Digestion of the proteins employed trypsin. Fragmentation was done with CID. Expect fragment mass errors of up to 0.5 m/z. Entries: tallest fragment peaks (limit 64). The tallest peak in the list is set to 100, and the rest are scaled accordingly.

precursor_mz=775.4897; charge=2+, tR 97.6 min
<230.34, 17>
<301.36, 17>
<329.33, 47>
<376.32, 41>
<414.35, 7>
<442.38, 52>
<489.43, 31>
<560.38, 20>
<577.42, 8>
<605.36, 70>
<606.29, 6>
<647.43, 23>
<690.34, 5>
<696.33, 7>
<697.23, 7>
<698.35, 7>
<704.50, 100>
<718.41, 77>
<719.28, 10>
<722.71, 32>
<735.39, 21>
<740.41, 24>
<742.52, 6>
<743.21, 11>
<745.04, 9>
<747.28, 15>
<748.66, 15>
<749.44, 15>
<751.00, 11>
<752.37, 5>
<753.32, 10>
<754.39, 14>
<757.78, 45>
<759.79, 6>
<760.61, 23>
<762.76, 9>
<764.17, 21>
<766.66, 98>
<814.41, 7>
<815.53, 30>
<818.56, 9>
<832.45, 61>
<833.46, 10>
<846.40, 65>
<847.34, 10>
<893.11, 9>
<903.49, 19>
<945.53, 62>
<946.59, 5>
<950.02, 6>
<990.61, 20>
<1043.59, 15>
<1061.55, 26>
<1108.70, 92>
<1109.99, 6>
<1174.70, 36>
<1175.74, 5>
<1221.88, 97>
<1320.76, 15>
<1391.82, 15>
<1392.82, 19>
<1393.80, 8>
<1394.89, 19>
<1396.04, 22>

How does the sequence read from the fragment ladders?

Neutral mass 1548.965 Da (precursor m/z 775.4897, 2+).

y series (read from the C-terminus; start 19.018, water plus a proton):
y1 376.32: +357.30 = K(+229.16)
y2 489.43: +113.11 = L/I
y3 560.38: +70.95 = A
y4 647.43: +87.05 = S
y5 704.50: +57.07 = G
y6 832.45: +127.95 = Q
y7 945.53: +113.08 = L/I
y8 1108.70: +163.17 = Y
y9 1221.88: +113.18 = L/I
Mass difference, last y ion to MH+: 328.09 = V with the terminal +229.16

b series (read from the N-terminus; start 1.007, a proton):
b1 329.33: +328.32 = V with the terminal +229.16
b2 442.38: +113.05 = L/I
b3 605.36: +162.98 = Y
b4 718.41: +113.05 = L/I
b5 846.40: +127.99 = Q
b6 903.49: +57.09 = G
b7 990.61: +87.12 = S
b8 1061.55: +70.94 = A
b9 1174.70: +113.15 = L/I
End of the b ladder to MH+ - H2O: 357.26 = K(+229.16)

The peptide that matches is [TMT6plex]-VIYLQGSALK[TMT6plex], with a calculated mass of 1548.965 Da. The masses do not tell L from I, so that choice is not read from the ladders.

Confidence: 99%
Identified fragments: 301.36 a1, 329.33 b1, 376.32 y1, 414.35 a2, 442.38 b2, 489.43 y2, 560.38 y3, 577.42 a3, 605.36 b3, 606.29 b3 13C, 647.43 y4, 690.34 a4, 704.50 y5, 718.41 b4, 719.28 b4 13C, 766.66 precursor-H2O^2+, 814.41 y6-H2O, 815.53 y6-NH3, 818.56 a5, 832.45 y6, 833.46 y6 13C, 846.40 b5, 847.34 b5 13C, 903.49 b6, 945.53 y7, 946.59 y7 13C, 990.61 b7, 1043.59 b8-H2O, 1061.55 b8, 1108.70 y8, 1174.70 b9, 1175.74 b9 13C, 1221.88 y9